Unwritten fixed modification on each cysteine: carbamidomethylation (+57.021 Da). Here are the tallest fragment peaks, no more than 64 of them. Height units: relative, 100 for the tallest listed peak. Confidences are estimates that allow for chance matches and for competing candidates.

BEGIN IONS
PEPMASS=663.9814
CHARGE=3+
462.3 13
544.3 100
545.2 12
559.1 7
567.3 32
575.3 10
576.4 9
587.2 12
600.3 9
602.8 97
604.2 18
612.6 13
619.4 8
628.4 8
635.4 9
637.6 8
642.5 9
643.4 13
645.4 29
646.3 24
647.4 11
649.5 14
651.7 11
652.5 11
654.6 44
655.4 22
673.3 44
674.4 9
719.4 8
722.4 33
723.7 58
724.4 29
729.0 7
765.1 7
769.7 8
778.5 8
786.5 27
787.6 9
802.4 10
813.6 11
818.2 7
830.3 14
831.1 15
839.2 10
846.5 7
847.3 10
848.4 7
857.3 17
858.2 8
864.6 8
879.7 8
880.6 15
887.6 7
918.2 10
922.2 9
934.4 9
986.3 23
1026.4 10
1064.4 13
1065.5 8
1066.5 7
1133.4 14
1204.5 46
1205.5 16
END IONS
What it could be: {"VPGSGDPDNFFAIEPTNGR": "90%"}
Theoretical neutral mass: 1988.9228 Da
Precursor mass error: -0.2 ppm
Explained intensity: 47%
Bond coverage: 6 of 18
Precursor neutral mass: 1988.922 Da
Fragment annotation: y5 (544.3); y5+i (545.2); b11^2 (567.3); b12^2 (602.8); y6 (673.3); y6+i (674.4); b14^2 (723.7); y7 (786.5); y7+i (787.6); b9 (839.2); y8 (857.3); y8+i (858.2); b10 (986.3); b11 (1133.4); b12 (1204.5); b12+i (1205.5)

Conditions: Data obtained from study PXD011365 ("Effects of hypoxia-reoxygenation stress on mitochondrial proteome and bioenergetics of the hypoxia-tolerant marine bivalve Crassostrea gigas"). Species sampled: Magallana gigas. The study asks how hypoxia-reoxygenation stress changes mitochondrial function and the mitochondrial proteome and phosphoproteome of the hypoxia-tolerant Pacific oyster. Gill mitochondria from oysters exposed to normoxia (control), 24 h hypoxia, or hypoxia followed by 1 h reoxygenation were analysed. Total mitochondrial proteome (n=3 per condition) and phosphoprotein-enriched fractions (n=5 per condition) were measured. Sample conditions: material: gill mitochondria; extract: phosphoprotein-enriched mitochondrial proteins. Enzymatic digestion was performed using trypsin. Fragment m/z values are accurate only to about 0.5.